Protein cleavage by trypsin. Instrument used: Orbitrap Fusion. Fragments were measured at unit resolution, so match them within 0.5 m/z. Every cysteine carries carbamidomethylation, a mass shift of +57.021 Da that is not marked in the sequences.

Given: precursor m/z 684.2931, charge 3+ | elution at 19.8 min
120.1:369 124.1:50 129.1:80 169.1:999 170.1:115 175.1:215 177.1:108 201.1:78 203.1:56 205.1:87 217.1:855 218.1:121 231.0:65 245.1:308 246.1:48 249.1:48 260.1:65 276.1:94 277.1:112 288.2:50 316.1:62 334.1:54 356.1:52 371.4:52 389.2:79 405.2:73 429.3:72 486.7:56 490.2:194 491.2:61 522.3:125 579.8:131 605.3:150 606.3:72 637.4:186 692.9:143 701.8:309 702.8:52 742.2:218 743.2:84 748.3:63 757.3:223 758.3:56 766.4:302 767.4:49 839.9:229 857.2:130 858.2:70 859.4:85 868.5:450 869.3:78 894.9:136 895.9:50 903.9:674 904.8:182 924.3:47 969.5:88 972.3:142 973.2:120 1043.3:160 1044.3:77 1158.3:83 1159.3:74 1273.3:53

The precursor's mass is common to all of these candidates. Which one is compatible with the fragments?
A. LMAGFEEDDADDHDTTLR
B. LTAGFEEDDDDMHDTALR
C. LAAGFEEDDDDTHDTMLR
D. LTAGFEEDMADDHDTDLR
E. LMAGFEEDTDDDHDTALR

A, peptide LMAGFEEDDADDHDTTLR. Ion types: b and y; matched: 25 for A, 6 for B, 4 for C, 5 for D and 15 for E.

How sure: 99%
Ions assigned: 120.1 imm. F, 175.1 y1, 217.1 a2, 245.1 b2, 316.1 b3, 389.2 y3, 429.3 y7^2+, 486.7 y8^2+, 490.2 y4, 491.2 y4 iso1, 522.3 y9^2+, 579.8 y10^2+, 605.3 y5, 606.3 y5 iso1, 637.4 y11^2+, 692.9 y12-H2O^2+, 701.8 y12^2+, 742.2 y6, 743.2 y6 iso1, 757.3 y13-H2O^2+, 766.4 y13^2+, 839.9 y14^2+, 857.2 y7, 858.2 y7 iso1, 859.4 y15-H2O^2+, 868.5 y15^2+, 894.9 y16-H2O^2+, 903.9 y16^2+, 969.5 y17^2+, 972.3 y8, 1043.3 y9, 1044.3 y9 iso1, 1158.3 y10, 1159.3 y10 iso1, 1273.3 y11